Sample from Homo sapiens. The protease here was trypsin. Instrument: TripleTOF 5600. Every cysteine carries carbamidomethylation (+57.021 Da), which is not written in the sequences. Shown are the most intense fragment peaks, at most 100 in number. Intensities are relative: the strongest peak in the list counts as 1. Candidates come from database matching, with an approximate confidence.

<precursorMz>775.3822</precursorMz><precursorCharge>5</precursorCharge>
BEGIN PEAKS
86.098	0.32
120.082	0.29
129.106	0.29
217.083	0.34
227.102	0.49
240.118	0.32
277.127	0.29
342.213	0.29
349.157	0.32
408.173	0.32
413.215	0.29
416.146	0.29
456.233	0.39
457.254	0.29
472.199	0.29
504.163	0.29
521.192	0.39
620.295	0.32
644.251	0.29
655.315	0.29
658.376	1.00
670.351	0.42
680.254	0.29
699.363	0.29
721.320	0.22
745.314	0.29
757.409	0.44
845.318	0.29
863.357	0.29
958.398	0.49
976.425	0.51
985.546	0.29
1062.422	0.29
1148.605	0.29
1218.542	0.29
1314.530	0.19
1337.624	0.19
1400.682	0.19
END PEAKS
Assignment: GYQGDPSSALLELLDPEQNANFLDHYLDVPVDLSK
Match probability: 90%
Competing matches: none in contention
Mods: none; Formula: C173H262N42O59; Monoisotopic mass: 3871.8792 Da; Matched intensity: 45%; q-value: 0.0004; Taxon: Homo sapiens
Peaks accounted for: 86.10 immonium L/I; 120.08 immonium F; 349.16 b3; 504.16 b5-17; 521.19 b5; 658.38 y6; 757.41 y13^2+; 845.32 b9-18; 863.36 b9; 958.40 b10-18; 976.43 b10; 985.55 y9; 1148.61 y10; 1218.54 b12; 1400.68 y12